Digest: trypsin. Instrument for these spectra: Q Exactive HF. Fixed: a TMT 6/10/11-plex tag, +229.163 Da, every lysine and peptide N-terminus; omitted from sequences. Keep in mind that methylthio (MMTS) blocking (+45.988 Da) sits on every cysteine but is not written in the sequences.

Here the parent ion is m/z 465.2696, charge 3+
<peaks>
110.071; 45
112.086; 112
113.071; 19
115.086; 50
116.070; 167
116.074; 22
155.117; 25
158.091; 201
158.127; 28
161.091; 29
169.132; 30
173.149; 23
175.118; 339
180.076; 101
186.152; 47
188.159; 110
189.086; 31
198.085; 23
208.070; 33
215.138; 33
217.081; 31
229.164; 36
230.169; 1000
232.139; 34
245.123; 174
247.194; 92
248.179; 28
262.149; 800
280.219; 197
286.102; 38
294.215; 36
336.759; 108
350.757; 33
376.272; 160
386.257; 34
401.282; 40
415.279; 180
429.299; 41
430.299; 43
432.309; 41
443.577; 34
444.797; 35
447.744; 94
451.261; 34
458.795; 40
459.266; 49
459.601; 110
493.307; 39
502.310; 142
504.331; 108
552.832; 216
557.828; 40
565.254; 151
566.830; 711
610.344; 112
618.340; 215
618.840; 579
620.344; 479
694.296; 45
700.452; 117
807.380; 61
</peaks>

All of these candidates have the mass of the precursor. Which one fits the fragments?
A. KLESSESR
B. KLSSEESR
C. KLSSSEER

A. Number of matched b and y ions: 12 for A, 9 for B and 6 for C.

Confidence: 99%
Fragment assignments: immonium R-NH3 at 112.09 | y1-NH3 at 158.09 | y1 at 175.12 | int(ES-CO) at 189.09 | int(ES) at 217.08 | intact tag at 230.17 | y2-NH3 at 245.12 | y2 at 262.15 | b1++ at 294.22 | b2++ at 350.76 | b3++ at 415.28 | b4++ at 458.80 | p-H2O+++ at 459.27 | b5-H2O++ at 493.31 | b5++ at 502.31 | b6-H2O++ at 557.83 | y5 at 565.25 | b6++ at 566.83 | b7++ at 610.34 | y6 at 694.30 | y7 at 807.38